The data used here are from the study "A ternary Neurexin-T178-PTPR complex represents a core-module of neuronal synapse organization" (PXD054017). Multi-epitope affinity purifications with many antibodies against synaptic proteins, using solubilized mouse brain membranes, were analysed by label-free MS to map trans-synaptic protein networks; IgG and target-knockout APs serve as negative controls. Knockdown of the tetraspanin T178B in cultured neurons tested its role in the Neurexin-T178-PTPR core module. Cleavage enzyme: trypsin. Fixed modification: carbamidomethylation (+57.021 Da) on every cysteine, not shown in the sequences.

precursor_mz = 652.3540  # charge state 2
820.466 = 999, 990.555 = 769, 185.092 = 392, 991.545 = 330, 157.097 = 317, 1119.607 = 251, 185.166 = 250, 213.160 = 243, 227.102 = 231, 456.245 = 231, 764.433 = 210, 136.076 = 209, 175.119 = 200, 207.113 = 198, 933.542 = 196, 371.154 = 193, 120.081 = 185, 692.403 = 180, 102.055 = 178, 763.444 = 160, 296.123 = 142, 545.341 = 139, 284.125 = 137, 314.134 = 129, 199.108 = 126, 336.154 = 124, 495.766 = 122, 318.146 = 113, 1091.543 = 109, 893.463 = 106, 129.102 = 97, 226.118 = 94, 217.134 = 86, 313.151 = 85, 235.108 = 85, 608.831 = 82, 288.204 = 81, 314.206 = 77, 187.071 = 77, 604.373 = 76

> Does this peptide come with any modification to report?
Yes, it bears deamidation on Q3.

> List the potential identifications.
SPQ(+0.98)GLGAFTAVVR (99%)

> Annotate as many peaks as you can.
175.119 is y1 +R, 545.341 is y5, 692.403 is y6 +F, 763.444 is y7 +A, 820.466 is y8 +G, 933.542 is y9 +L, 990.555 is y10 +G, 1119.607 is y11 +Q(+0.98), 608.831 is y12(2+) +P, 185.092 is b2 +SP, 314.134 is b3 +Q(+0.98), 371.154 is b4 +G, 296.123 is b3-H2O, 157.097 is a2, 187.071 is internal Q(+0.98)G, 199.108 is internal PQ(+0.98)-CO, 227.102 is internal PQ(+0.98), 284.125 is internal PQ(+0.98)G, 120.081 is immonium F

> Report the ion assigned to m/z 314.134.
The ion b3 gives the peak at m/z 314.134; it corresponds to the first 3 residues (SPQ), charge 1+.

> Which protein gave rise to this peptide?
Receptor-type tyrosine-protein phosphatase S (Ptprs, B0V2N1, Mus musculus), residues 585 to 597; the same sequence is also encoded elsewhere (other genes: 4).